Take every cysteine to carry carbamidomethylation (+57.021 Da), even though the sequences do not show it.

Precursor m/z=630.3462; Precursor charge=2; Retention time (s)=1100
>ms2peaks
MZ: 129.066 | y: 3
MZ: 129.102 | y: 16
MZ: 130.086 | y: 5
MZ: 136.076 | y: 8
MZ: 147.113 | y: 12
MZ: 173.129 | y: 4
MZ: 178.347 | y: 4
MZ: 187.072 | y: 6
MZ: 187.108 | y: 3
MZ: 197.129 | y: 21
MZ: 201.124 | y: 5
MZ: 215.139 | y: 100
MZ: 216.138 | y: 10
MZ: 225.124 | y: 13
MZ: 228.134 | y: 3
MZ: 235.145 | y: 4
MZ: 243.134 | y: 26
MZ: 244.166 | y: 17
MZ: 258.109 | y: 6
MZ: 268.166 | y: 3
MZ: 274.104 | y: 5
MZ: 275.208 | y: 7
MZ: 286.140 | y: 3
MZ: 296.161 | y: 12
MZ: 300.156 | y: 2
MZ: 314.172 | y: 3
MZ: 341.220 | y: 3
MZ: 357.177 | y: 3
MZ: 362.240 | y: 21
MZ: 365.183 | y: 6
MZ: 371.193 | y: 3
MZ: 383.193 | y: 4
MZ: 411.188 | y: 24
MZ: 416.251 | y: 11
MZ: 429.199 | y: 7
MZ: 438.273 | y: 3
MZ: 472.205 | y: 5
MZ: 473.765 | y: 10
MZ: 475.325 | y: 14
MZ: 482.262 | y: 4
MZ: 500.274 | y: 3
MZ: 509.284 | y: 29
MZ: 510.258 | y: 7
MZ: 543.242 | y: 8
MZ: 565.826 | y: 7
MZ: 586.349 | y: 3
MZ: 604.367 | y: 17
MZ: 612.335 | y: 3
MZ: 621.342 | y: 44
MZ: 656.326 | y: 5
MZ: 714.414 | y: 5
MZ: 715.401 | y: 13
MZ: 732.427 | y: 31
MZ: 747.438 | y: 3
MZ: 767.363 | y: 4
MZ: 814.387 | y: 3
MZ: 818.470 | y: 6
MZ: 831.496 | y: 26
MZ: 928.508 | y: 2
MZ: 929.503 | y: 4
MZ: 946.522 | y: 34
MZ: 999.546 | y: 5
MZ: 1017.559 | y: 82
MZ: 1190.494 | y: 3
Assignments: 147.113 (y1) | 275.208 (y2) | 362.240 (y3) | 475.325 (y4) | 604.367 (y5) | 732.427 (y6) | 831.496 (y7) | 416.251 (y7++) | 946.522 (y8) | 473.765 (y8++) | 1017.559 (y9) | 509.284 (y9++) | 565.826 (y10++) | 243.134 (b2) | 314.172 (b3) | 429.199 (b4) | 656.326 (b6) | 129.102 (y1-H2O) | 130.086 (y1-NH3) | 714.414 (y6-H2O) | 715.401 (y6-NH3) | 928.508 (y8-H2O) | 929.503 (y8-NH3) | 999.546 (y9-H2O) | 500.274 (y9-H2O++) | 225.124 (b2-H2O) | 296.161 (b3-H2O) | 411.188 (b4-H2O) | 510.258 (b5-H2O) | 767.363 (b7-H2O) | 215.139 (a2) | 621.342 (prec-H2O++) | 173.129 (int IS-CO) | 187.072 (int AD) | 201.124 (int IS) | 228.134 (int VQ) | 258.109 (int QE) | 286.140 (int ADV) | 300.156 (int IAD) | 357.177 (int VQE) | 371.193 (int QEI) | 472.205 (int DVQE)
Call: EIADVQEISKK
Chance of being right: 0.99
Elemental formula: C54H94N14O20
Precursor error: +0.8 ppm
Share of listed intensity explained: 83%
Protein: ATP synthase subunit d, mitochondrial (At3g52300, Q9FT52)
Location: 127-137
Observed mass: 1258.678 Da
Order not shown by the fragments: none

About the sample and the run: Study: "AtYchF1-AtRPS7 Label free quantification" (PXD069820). Sample source (organism): Arabidopsis thaliana. The sample: material: whole seedlings; time: 11 days old. Proteolytic enzyme: trypsin. Measured on Orbitrap Fusion Lumos (HCD).